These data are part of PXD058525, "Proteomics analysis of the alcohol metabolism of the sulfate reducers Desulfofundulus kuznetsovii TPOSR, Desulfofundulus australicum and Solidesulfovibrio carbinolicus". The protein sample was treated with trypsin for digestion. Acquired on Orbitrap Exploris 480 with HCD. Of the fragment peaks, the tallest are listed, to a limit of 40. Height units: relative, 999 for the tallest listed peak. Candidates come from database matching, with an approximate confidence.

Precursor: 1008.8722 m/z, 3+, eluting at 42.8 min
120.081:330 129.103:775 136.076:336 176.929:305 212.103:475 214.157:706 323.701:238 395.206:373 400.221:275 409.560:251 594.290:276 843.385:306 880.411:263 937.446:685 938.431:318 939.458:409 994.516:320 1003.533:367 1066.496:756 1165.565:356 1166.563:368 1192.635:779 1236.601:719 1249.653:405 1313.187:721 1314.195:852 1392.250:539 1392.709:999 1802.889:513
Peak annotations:
  395.206 y(3)
  880.411 y(8)
  937.446 y(9)
  1066.496 y(10)
  1165.565 y(11)
  1236.601 y(12)
  1392.709 y(14)
  1802.889 y(18)
  1313.187 y(26) 2+
  1392.250 y(28) 2+
  400.221 b(4)
  594.290 b(7)-NH3
  1192.635 b(25)-H2O 2+
  1249.653 b(26)-NH3 2+
  214.157 a(2)
  212.103 internal PGG
  136.076 immonium Y
  1166.563 y(11) 13C
Candidate peptides: {"QIASPGGLIAWKPELAGVAVEGAEGLDYGR": 0.90}
Modified residues: none
Elemental formula: C136H214N36O42
Precursor error: +7.6 ppm
Intensity explained: 68%
Bonds covered: 10 of 29
From protein: Uncharacterized protein (C3Y92_18575, A0A4P6HPU7)
Location: 6-35
Precursor neutral mass: 3023.595 Da